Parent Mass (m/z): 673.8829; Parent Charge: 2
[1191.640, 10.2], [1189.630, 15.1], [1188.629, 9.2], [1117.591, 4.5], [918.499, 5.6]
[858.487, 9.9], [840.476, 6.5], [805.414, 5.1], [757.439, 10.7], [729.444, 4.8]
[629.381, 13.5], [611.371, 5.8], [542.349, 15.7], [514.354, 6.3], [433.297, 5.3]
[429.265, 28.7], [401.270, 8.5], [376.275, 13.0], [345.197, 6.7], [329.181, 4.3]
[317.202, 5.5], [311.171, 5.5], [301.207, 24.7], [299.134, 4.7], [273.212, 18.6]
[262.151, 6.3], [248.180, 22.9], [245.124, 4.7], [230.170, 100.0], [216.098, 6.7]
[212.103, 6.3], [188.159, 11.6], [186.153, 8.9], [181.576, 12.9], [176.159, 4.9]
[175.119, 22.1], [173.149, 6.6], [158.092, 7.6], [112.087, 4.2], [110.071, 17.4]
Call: [+229.1629]-AQLSQTVQSR
Confidence: 0.99
Mods: a TMT 6/10/11-plex tag on the N-terminus | Formula: C53[13C]4H100N17[15N]O19 | Precursor error: -0.3 ppm | Matched intensity: 66% | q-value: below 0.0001 | Precursor neutral mass: 1345.751 Da
Peak assignments:
[1191.640, 10.2] [unknown], [1189.630, 15.1] [unknown], [1188.629, 9.2] [unknown], [1117.591, 4.5] [unknown], [918.499, 5.6] [y8]
[858.487, 9.9] [b6], [840.476, 6.5] [b6-H2O], [805.414, 5.1] [y7], [757.439, 10.7] [b5], [729.444, 4.8] [a5]
[629.381, 13.5] [b4], [611.371, 5.8] [b4-H2O], [542.349, 15.7] [b3], [514.354, 6.3] [a3], [433.297, 5.3] [unknown]
[429.265, 28.7] [b2], [401.270, 8.5] [a2], [376.275, 13.0] [unknown], [345.197, 6.7] [unknown], [329.181, 4.3] [internal QLS]
[317.202, 5.5] [unknown], [311.171, 5.5] [internal QLS-H2O], [301.207, 24.7] [b1], [299.134, 4.7] [unknown], [273.212, 18.6] [a1]
[262.151, 6.3] [y2], [248.180, 22.9] [unknown], [245.124, 4.7] [y2-NH3], [230.170, 100.0] [whole tag], [216.098, 6.7] [internal SQ]
[212.103, 6.3] [unknown], [188.159, 11.6] [unknown], [186.153, 8.9] [unknown], [181.576, 12.9] [unknown], [176.159, 4.9] [unknown]
[175.119, 22.1] [y1], [173.149, 6.6] [unknown], [158.092, 7.6] [y1-NH3], [112.087, 4.2] [R-NH3 immonium], [110.071, 17.4] [unknown]

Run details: The sample is from Mus musculus. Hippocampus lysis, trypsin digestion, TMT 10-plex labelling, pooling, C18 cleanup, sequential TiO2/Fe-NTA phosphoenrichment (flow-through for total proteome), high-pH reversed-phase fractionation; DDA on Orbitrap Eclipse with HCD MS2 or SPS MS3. Sample details: strain: C57BL/6J background; material: hippocampus; time: postnatal day 20; extract: total proteome (phospho-enrichment flow-through), high-pH reversed-phase fraction; tmt mix: 5 control and 5 Ndr1/2 double knockout hippocampi; fraction: high-pH fraction 4. Proteins were subjected to digestion with trypsin. MS2 spectra: HCD, acquired on Orbitrap Eclipse.